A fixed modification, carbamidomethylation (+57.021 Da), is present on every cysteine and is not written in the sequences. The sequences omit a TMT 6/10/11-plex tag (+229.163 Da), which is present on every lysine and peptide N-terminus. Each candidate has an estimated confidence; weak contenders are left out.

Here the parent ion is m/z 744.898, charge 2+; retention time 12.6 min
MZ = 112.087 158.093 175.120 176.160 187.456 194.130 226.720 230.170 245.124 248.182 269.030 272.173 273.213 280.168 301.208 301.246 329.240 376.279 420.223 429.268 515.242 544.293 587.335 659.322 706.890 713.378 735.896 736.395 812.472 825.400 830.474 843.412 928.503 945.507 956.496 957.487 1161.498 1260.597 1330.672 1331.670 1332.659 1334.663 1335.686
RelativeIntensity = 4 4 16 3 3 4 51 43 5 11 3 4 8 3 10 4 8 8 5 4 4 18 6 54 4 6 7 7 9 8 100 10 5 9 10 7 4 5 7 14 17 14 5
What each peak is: 175.120 is y1 +R, 420.223 is y4 +SAS, 830.474 is y8, 945.507 is y9 +D, 301.208 is b1 +A, 429.268 is b2 +Q, 544.293 is b3 +D, 659.322 is b4 +D, 843.412 is b6 +PS, 956.496 is b7 +L, 158.093 is y1-NH3, 245.124 is y2-NH3, 812.472 is y8-H2O, 825.400 is b6-H2O, 273.213 is a1, 928.503 is a7, 735.896 is p-H2O++, 736.395 is p-NH3++, 112.087 is imm R-NH3, 230.170 is whole tag, 957.487 is b7 isotope
Potential peptides:
- AQDDPSLISASR - 90%
Modified residues: only the fixed ones
Molecular formula: C59[13C]4H106N17[15N]O23
Share of listed intensity explained: 64%
Bond coverage: 8 of 11
Measured neutral mass: 1487.781 Da

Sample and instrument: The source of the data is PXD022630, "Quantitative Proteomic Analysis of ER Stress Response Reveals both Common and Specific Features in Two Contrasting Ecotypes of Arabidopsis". Sample: Arabidopsis thaliana. Experimental condition: material: whole seedlings. Peptides were produced with trypsin as the protease. Run on Q Exactive, fragmented with HCD.